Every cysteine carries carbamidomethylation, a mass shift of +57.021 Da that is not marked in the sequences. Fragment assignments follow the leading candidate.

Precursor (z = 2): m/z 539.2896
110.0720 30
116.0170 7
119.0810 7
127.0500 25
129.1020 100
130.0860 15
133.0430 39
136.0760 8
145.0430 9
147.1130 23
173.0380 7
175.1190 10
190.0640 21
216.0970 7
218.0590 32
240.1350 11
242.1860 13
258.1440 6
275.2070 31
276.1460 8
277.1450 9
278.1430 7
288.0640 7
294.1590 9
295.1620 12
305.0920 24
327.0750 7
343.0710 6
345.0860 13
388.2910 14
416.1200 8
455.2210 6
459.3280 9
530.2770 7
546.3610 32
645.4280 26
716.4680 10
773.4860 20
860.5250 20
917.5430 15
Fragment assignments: 147.1130 (y1+ +K), 275.2070 (y2+ +K), 388.2910 (y3+ +L), 459.3280 (y4+ +A), 546.3610 (y5+ +S), 645.4280 (y6+ +V), 716.4680 (y7+ +A), 773.4860 (y8+ +G), 860.5250 (y9+ +S), 917.5430 (y10+ +G), 218.0590 (b2+ +CG), 305.0920 (b3+ +S), 129.1020 (y1-H2O+), 130.0860 (y1-NH3+), 133.0430 (a1+), 190.0640 (a2+), 530.2770 (precursor-H2O++), 216.0970 (int. SGA), 240.1350 (int. AVS-H2O), 242.1860 (int. LK), 258.1440 (int. AVS)
Candidate: CGSGAVSALKK
Reliability: 0.99
PTMs: only the fixed ones
Chemical formula: C44H80N14O15S
Theoretical neutral mass: 1076.5648 Da
Share of listed intensity explained: 71%
Species: Neurospora crassa
Order not fixed by the main ion series: none

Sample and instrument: Sample organism: Neurospora crassa. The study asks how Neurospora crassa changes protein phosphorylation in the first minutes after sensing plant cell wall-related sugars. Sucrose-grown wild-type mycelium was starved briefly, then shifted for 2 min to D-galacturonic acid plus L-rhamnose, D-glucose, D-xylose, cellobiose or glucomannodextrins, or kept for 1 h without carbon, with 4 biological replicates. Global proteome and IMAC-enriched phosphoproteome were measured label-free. Experimental condition: strain: FGSC 2489; genotype: wild type; medium: Vogel's salts, pre-grown on 2% sucrose; treatment: glucomannodextrins; dose: 2 mM; time: 2 minute. The proteins were cleaved with trypsin. For these measurements the instrument was Q Exactive.